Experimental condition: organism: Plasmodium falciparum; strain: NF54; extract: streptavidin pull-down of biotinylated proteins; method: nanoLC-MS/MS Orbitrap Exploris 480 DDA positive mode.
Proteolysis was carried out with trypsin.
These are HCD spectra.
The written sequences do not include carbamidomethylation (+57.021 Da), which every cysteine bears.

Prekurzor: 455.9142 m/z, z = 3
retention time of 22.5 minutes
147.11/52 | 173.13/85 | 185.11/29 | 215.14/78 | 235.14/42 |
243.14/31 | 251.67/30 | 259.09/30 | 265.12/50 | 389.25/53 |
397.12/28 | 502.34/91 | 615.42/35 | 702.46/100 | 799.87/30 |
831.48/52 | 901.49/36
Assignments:
147.11: y1 +K
389.25: y3 +NK
502.34: y4 +I
251.67: y4++
615.42: y5 +I
702.46: y6 +S
831.48: y7 +E
243.14: b2 +IE
215.14: a2
259.09: internal EE
Sequences that fit:
  IEEYESIINKK (prob. 99%)
Mods: none
Chemical formula: C61H100N14O21
Calculated mass: 1364.7187 Da
Precursor mass error: +1.5 ppm
Intensity explained: 65%
Bond coverage: 7 of 10
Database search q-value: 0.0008
Measured neutral mass: 1364.721 Da
Order not shown by the fragments: I1-E2, E3-Y4, N9-K10